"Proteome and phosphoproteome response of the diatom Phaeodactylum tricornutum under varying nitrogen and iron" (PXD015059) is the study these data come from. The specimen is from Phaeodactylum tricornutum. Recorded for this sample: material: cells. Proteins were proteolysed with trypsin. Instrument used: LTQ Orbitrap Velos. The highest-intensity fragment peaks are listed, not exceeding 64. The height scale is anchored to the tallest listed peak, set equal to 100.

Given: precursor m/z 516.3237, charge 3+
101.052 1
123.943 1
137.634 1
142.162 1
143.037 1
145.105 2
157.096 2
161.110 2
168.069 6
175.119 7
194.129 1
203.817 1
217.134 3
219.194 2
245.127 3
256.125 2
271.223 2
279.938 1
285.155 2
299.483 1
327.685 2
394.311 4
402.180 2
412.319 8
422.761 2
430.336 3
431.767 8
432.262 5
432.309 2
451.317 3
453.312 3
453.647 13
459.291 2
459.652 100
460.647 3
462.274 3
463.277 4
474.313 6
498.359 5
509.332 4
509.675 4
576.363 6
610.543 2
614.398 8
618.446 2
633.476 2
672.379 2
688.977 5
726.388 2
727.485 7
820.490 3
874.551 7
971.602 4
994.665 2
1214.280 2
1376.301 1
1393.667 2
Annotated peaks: 175.119 y1+ +R, 614.398 y5+, 727.485 y6+ +L, 874.551 y7+ +F, 971.602 y8+ +P, 463.277 b2+ +[iTRAQ8plex]-TG, 576.363 b3+ +L, 820.490 b5+ +PF
Candidate: [iTRAQ8plex]-TGLPFLLNLVR
Estimated confidence: secure, 99%
Formula: C66[13C]7H123N18[15N]O17 | Theoretical neutral mass: 1545.9550 Da | Backbone bonds with an ion: 6 of 10